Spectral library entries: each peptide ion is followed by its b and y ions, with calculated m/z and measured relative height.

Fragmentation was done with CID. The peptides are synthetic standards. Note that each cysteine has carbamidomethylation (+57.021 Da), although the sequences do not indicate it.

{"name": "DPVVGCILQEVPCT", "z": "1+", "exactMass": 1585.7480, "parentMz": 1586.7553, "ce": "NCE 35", "peaks": [[468.245,1,"b5"],[476.217,1,"y4"],[605.260,1,"y5"],[628.276,2,"b6"],[733.319,1,"y6"],[741.360,6,"b7"],[846.403,1,"y7"],[854.444,11,"b8"],[959.487,1,"y8"],[982.503,12,"b9"],[1111.545,28,"b10"],[1119.517,2,"y9"],[1176.539,2,"y10"],[1210.614,100,"b11"],[1275.607,1,"y11"],[1307.666,1,"b12"],[1374.676,1,"y12"],[1467.697,1,"b13"],[1471.728,1,"y13"]]}

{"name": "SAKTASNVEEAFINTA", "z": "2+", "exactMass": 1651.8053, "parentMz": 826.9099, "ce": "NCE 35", "peaks": [[287.171,4,"b3"],[305.146,1,"y3"],[380.203,1,"b8++"],[388.219,2,"b4"],[418.230,1,"y4"],[444.725,1,"b9++"],[459.256,5,"b5"],[509.246,1,"b10++"],[546.288,4,"b6"],[565.298,1,"y5"],[618.299,6,"b12++"],[636.335,12,"y6"],[660.331,8,"b7"],[674.841,4,"b13++"],[731.862,5,"b14++"],[747.875,9,"y14++"],[759.400,36,"b8"],[765.378,22,"y7"],[782.386,100,"b15++"],[888.442,15,"b9"],[894.420,11,"y8"],[993.489,5,"y9"],[1017.485,33,"b10"],[1088.522,3,"b11"],[1107.532,2,"y10"],[1194.564,3,"y11"],[1235.590,1,"b12"],[1265.601,2,"y12"],[1348.674,2,"b13"],[1366.649,3,"y13"],[1462.717,1,"b14"],[1494.743,1,"y14"]]}

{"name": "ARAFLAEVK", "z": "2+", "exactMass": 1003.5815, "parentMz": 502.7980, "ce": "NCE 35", "peaks": [[147.113,3,"y1"],[228.146,5,"b2"],[246.181,36,"y2"],[299.183,1,"b3"],[315.690,1,"b6++"],[375.224,1,"y3"],[380.211,2,"b7++"],[389.229,1,"y7++"],[429.745,1,"b8++"],[446.251,3,"b4"],[446.261,3,"y4"],[467.279,1,"y8++"],[559.335,4,"b5"],[559.345,4,"y5"],[630.372,7,"b6"],[706.413,1,"y6"],[759.415,100,"b7"],[777.451,5,"y7"],[858.483,26,"b8"]]}

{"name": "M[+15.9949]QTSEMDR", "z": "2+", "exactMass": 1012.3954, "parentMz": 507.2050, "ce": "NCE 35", "peaks": [[175.119,17,"y1"],[276.101,37,"b2"],[290.146,20,"y2"],[319.134,1,"y5++"],[369.658,1,"y6++"],[377.149,19,"b3"],[421.186,27,"y3"],[433.687,3,"y7++"],[464.181,69,"b4"],[550.229,13,"y4"],[593.224,4,"b5"],[637.261,54,"y5"],[724.264,5,"b6"],[738.309,100,"y6"],[839.291,14,"b7"],[866.367,6,"y7"]]}

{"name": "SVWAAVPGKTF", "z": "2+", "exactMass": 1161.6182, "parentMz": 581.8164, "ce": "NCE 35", "peaks": [[166.086,1,"y1"],[187.108,1,"b2"],[267.134,6,"y2"],[373.187,3,"b3"],[395.229,1,"y3"],[444.224,5,"b4"],[452.250,1,"y4"],[488.766,10,"y9++"],[499.277,7,"b10++"],[515.261,11,"b5"],[538.300,1,"y10++"],[549.303,100,"y5"],[614.330,63,"b6"],[648.372,10,"y6"],[711.382,1,"b7"],[719.409,6,"y7"],[768.404,1,"b8"],[790.446,3,"y8"],[896.499,4,"b9"],[976.525,3,"y9"],[997.547,7,"b10"]]}

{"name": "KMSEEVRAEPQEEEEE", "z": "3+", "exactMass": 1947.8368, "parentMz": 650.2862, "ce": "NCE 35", "peaks": [[260.143,1,"b2"],[277.103,4,"y2"],[303.134,1,"b5++"],[347.175,1,"b3"],[406.146,2,"y3"],[466.237,1,"b8++"],[476.217,1,"b4"],[530.758,20,"b9++"],[535.188,5,"y4"],[579.285,2,"b10++"],[605.260,4,"b5"],[623.265,4,"y10++"],[643.314,6,"b11++"],[664.231,2,"y5"],[672.799,1,"y11++"],[704.328,1,"b6"],[707.835,19,"b12++"],[737.321,1,"y12++"],[772.357,26,"b13++"],[792.289,1,"y6"],[801.842,1,"y13++"],[836.878,64,"b14++"],[860.429,2,"b7"],[889.342,8,"y7"],[901.399,100,"b15++"],[910.878,4,"y15++"],[1018.385,1,"y8"],[1060.509,1,"b9"],[1089.422,1,"y9"],[1157.562,1,"b10"],[1344.591,1,"y11"]]}

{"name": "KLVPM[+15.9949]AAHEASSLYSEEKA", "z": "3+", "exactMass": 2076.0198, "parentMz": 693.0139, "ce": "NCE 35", "peaks": [[218.150,2,"y2"],[242.186,2,"b2"],[282.137,1,"y5++"],[293.175,1,"b5++"],[341.255,10,"b3"],[347.193,4,"y3"],[364.212,1,"b7++"],[420.211,1,"y7++"],[432.742,5,"b8++"],[438.307,1,"b4"],[463.727,1,"y8++"],[476.235,2,"y4"],[497.263,14,"b9++"],[507.243,2,"y9++"],[532.781,9,"b10++"],[563.267,12,"y5"],[576.298,9,"b11++"],[585.343,2,"b5"],[607.283,2,"y11++"],[619.814,10,"b12++"],[656.380,8,"b6"],[676.356,21,"b13++"],[711.331,2,"y13++"],[726.330,18,"y6"],[727.417,9,"b7"],[746.849,1,"y14++"],[757.887,17,"b14++"],[801.403,9,"b15++"],[820.367,3,"y15++"],[839.415,11,"y7"],[864.476,5,"b8"],[865.925,13,"b16++"],[868.893,100,"y16++"],[918.428,65,"y17++"],[926.447,8,"y8"],[930.446,41,"b17++"],[974.970,64,"y18++"],[993.519,2,"b9"],[994.493,2,"b18++"],[1013.479,13,"y9"],[1064.556,1,"b10"],[1084.516,14,"y10"],[1151.588,1,"b11"],[1213.558,7,"y11"],[1238.620,1,"b12"],[1350.617,2,"y12"],[1351.704,1,"b13"],[1421.654,1,"y13"],[1492.691,1,"y14"],[1514.767,1,"b14"],[1601.799,1,"b15"],[1639.727,1,"y15"],[1736.780,1,"y16"]]}

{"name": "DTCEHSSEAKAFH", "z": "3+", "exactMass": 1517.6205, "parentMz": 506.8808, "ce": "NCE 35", "peaks": [[152.076,1,"y2++"],[156.077,9,"y1"],[217.082,8,"b2"],[251.642,2,"y4++"],[287.161,24,"y5++"],[303.145,3,"y2"],[322.111,1,"b5++"],[351.682,1,"y6++"],[374.182,11,"y3"],[377.113,2,"b3"],[395.198,7,"y7++"],[409.143,1,"b7++"],[438.714,14,"y8++"],[473.664,7,"b8++"],[502.277,5,"y4"],[507.244,1,"y9++"],[571.765,29,"y10++"],[573.230,10,"b10++"],[573.314,10,"y5"],[608.749,4,"b11++"],[643.214,12,"b5"],[651.780,100,"y11++"],[682.283,14,"b12++"],[702.304,6,"y12++"],[702.357,6,"y6"],[730.246,4,"b6"],[789.389,3,"y7"],[817.278,1,"b7"],[876.421,4,"y8"],[946.321,10,"b8"],[1013.480,1,"y9"],[1017.358,2,"b9"],[1145.453,1,"b10"]]}

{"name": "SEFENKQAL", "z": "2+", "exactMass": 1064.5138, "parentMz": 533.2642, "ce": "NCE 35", "peaks": [[203.139,7,"y2"],[217.082,21,"b2"],[230.150,1,"y4++"],[287.171,1,"y5++"],[331.198,1,"y3"],[364.150,2,"b3"],[368.169,1,"b6++"],[425.227,11,"y7++"],[432.198,7,"b7++"],[459.293,50,"y4"],[467.717,100,"b8++"],[489.748,5,"y8++"],[493.193,8,"b4"],[573.336,5,"y5"],[607.236,2,"b5"],[702.378,6,"y6"],[735.331,5,"b6"],[849.446,18,"y7"],[863.389,13,"b7"],[934.427,24,"b8"]]}